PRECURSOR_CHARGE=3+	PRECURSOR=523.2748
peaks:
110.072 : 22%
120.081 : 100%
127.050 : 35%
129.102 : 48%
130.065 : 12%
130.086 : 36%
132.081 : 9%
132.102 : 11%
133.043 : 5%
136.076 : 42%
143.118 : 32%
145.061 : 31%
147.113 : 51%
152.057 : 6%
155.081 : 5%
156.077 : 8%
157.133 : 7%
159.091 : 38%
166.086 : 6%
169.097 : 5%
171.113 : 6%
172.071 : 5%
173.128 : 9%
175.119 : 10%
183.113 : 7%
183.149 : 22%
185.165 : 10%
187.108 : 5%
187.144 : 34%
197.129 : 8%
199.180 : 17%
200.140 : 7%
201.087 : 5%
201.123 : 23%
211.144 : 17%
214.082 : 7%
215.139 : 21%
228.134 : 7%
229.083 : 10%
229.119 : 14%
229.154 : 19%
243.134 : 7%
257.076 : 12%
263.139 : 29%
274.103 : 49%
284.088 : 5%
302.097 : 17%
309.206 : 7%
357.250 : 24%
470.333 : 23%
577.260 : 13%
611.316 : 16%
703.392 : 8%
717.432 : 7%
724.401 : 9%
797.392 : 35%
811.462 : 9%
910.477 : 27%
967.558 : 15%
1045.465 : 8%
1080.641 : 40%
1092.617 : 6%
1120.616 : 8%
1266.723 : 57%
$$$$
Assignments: y1-H2O+ 129.102, y1-NH3+ 130.086, a1+ 145.061, y1+ 147.113, Imm-W 159.091, a2+ 274.103, b2-H2O+ 284.088, b2+ 302.097, y3+ 357.250, y4+ 470.333, y7+ 811.462, y8+ 967.558, y9+ 1080.641, y10+ 1266.723
Possible identities:
1. (cam)-DEWLRPEDLPIK | 45%
2. DE(cam)WLRPEDLPIK | 15%
3. D(cam)EWLRPEDLPIK | 10%
Observed mass: 1566.803 Da

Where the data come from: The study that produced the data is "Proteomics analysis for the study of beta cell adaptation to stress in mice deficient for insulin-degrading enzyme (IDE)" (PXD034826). The sample was sourced from Mus musculus. The sample: strain: NOD; material: pancreatic islets. Proteolysis was carried out with trypsin. Analysis was carried out on timsTOF. Peaks come from MaxQuant's processed lists, in which most multiply charged fragments are given as 1+.